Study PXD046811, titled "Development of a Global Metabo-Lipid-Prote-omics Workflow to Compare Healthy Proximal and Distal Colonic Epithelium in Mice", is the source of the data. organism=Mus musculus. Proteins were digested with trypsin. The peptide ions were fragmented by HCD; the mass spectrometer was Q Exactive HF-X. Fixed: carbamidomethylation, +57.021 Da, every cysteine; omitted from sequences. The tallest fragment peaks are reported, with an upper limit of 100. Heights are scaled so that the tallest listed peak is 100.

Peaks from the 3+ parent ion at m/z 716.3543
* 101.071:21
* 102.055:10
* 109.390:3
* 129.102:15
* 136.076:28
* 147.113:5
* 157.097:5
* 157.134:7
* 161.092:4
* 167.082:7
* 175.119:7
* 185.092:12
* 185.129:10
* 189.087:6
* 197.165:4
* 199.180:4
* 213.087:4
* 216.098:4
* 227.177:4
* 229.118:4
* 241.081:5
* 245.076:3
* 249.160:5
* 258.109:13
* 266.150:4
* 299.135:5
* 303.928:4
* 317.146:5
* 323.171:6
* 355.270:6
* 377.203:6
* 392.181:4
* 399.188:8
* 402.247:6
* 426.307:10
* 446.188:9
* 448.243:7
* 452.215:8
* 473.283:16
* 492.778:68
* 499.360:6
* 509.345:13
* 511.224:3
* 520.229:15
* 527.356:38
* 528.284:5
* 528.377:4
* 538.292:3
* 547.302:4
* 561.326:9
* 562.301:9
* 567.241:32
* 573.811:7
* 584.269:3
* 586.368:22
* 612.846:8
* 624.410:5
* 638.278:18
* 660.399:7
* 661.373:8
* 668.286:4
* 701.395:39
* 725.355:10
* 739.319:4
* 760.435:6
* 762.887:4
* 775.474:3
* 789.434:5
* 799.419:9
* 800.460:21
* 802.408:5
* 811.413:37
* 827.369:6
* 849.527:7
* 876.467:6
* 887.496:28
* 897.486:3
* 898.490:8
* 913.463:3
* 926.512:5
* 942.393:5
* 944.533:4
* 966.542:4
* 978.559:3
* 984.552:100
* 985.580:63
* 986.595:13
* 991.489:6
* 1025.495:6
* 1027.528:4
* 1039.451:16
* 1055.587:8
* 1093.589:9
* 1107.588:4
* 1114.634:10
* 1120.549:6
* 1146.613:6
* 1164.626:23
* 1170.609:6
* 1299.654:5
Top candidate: ALEKVEEVEEDSEVLATEK
Match probability: 90%
Precursor error: -5.5 ppm | Source protein: A-kinase anchor protein 12 (Akap12, Q9WTQ5) | Residues: 1048-1066 | Neutral mass: 2146.041 Da | Stretches of unproven order: A1-L2, E3-E7, T17-E18
Fragment annotation:
Imm-E 102.055
y(1)-H2O 129.102
y(1) 147.113
a(2) 157.134
b(2) 185.129
y(3) 377.203
y(4) 448.243
y(5) 561.326
y(6) 660.399
y(7) 789.434
b(7) 799.419
y(8) 876.467
b(8) 898.490
y(9) 991.489
b(9) 1027.528
y(10) 1120.549
Probable co-eluting peptide: KILATPPQEDAPSVDIANIR, 3+, precursor 716.73. Ions: y(1) 175.119, b(3) 355.270, y(3) 402.247, b(4) 426.307, y(4) 473.283, b(5) 527.356, y(5) 586.368, b(6) 624.410, y(6) 701.395, y(7) 800.460, y(8) 887.496, b(9) 978.559, y(9) 984.552, y(10) 1055.587, b(10) 1093.589, b(11) 1164.626, y(11) 1170.609, y(12) 1299.654